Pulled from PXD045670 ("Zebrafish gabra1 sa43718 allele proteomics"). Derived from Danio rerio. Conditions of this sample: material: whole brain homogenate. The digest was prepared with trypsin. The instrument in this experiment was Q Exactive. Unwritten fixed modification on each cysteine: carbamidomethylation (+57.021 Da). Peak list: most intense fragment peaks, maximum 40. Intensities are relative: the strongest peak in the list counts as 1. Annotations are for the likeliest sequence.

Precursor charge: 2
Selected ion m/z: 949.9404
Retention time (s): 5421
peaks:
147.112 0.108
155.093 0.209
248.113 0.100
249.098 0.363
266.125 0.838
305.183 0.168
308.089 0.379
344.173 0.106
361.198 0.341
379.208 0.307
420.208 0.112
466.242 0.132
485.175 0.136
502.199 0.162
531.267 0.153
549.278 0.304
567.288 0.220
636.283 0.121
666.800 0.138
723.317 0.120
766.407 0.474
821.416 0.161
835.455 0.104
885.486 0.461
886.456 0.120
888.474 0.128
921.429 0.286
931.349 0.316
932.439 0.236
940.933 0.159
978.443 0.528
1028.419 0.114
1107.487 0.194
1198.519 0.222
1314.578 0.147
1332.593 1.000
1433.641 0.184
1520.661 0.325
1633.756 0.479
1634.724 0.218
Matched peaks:
m/z 147.11: y1+
m/z 248.11: b2-H2O+
m/z 249.10: b2-NH3+
m/z 266.13: b2+
m/z 305.18: y3+
m/z 361.20: b3-H2O+
m/z 379.21: b3+
m/z 420.21: y4+
m/z 466.24: b4+
m/z 549.28: b5-H2O+
m/z 567.29: b5+
m/z 636.28: y6+
m/z 666.80: y13++
m/z 723.32: y7+
m/z 940.93: precursor-H2O++
m/z 978.44: y10+
m/z 1107.49: y11+
m/z 1314.58: y13-H2O+
m/z 1332.59: y13+
m/z 1433.64: y14+
m/z 1520.66: y15+
m/z 1633.76: y16+
Sequence: HQLSTPQEGPTSSEDSAK (high, 99%)
Modified residues: none
Chemical formula: C77H123N23O33
Calculated monoisotopic mass: 1897.8654 Da
Mass error: +0.5 ppm
Share of listed intensity explained: 62%
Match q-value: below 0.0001
Source protein: Si:ch211-244c8.4 (si:ch211-244c8.4, A0A0R4IT13)
Taxon: Danio rerio
Residues whose order the peaks leave open: H1-Q2, P6-Q7, G9-T11, S13-E14, S16-A17